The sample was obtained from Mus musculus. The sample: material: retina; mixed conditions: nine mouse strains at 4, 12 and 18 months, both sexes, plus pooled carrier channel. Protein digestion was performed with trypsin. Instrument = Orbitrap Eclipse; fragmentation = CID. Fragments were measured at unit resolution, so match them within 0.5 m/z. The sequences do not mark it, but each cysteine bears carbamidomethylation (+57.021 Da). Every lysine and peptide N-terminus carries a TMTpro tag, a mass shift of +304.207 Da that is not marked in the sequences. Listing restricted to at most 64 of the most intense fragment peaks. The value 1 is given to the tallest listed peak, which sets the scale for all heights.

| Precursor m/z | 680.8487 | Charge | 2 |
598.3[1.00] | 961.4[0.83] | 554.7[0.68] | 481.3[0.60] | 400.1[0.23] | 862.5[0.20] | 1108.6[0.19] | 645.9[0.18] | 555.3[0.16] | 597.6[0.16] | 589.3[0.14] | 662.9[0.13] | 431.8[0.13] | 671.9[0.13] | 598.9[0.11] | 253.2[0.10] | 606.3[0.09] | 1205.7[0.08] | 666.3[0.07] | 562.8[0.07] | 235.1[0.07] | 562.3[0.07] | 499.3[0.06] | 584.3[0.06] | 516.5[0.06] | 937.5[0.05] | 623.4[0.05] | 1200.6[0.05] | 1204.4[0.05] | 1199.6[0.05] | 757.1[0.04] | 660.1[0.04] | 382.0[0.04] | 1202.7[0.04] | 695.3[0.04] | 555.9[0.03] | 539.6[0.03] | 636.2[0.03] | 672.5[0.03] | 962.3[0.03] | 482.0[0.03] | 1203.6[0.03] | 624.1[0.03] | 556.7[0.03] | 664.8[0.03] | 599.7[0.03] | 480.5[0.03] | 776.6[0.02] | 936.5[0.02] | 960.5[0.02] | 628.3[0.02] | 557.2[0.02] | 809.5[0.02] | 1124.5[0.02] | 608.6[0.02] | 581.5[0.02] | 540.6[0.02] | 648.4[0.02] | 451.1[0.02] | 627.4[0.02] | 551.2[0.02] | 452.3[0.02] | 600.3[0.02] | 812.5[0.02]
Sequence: SCNPVVFSF (confident, 99%)
PTMs: only the fixed ones
Monoisotopic mass: 1359.6818 Da
Intensity explained: 52%
Backbone bonds with an ion: 6 of 8
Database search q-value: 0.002
Protein: DmX-like protein 2 (Dmxl2, Q8BPN8)
Residues: 1831-1839
Precursor neutral mass: 1359.683 Da
Order not shown by the fragments: S1-C2, S8-F9
Fragment annotation: 253.2: y2 +SF, 400.1: y3 +F, 499.3: y4 +V, 598.3: y5 +V, 809.5: y7 +NP, 666.3: b3 +SCN, 862.5: b5 +PV, 961.4: b6 +V, 1108.6: b7 +F, 235.1: y2-H2O, 481.3: y4-H2O, 648.4: b3-H2O, 671.9: parent-H2O²⁺, 962.3: b6 iso1